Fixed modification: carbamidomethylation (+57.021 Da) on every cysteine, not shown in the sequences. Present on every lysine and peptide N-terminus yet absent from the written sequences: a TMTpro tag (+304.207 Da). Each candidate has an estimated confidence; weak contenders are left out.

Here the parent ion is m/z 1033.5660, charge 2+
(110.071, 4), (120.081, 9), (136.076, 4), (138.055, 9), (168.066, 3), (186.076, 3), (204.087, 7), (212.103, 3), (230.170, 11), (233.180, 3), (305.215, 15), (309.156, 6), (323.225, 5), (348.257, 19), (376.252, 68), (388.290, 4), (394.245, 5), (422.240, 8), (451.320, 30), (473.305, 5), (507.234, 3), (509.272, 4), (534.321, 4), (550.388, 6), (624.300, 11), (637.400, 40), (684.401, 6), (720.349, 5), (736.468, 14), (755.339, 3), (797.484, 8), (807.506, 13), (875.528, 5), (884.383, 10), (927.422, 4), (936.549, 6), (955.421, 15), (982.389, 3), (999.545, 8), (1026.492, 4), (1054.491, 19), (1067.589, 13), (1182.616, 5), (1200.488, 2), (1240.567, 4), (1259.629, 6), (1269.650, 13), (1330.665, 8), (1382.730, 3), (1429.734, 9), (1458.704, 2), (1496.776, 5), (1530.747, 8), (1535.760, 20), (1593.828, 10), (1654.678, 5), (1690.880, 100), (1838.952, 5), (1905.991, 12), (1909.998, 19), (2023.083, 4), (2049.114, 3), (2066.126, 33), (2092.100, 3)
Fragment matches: y1 at 451.320, y2 at 637.400, y3 at 736.468, y4 at 807.506, y5 at 936.549, y6 at 1067.589, y7 at 1182.616, y8 at 1269.650, y9 at 1382.730, y10 at 1496.776, y11 at 1593.828, y12 at 1690.880, b1 at 376.252, b2 at 473.305, b4 at 684.401, b5 at 797.484, b7 at 999.545, b9 at 1259.629, b10 at 1330.665, b11 at 1429.734, a1 at 348.257, precursor at 2066.126, int(PN) at 212.103, int(PPN) at 309.156, int(PPNI) at 422.240, int(PPNIS) at 509.272, int(PPNISD) at 624.300, whole tag at 305.215
Top candidate: APPNISDMEAVWK
Estimated confidence: 0.99
Mods: only the fixed ones
Formula: C81[13C]14H150N18[15N]4O26S
Theoretical neutral mass: 2065.1163 Da
Mass error: +0.5 ppm
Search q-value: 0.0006
From protein: Vesicle-associated membrane protein-associated protein A (Vapa, Q9Z270)
Protein's organism: Rattus norvegicus
Peptide ends: one end was not made by the enzyme

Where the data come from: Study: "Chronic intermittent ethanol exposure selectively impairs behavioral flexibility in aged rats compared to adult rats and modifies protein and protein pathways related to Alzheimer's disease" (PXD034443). Sample from Rattus norvegicus. Enzyme: trypsin. Data acquired on Q Exactive HF.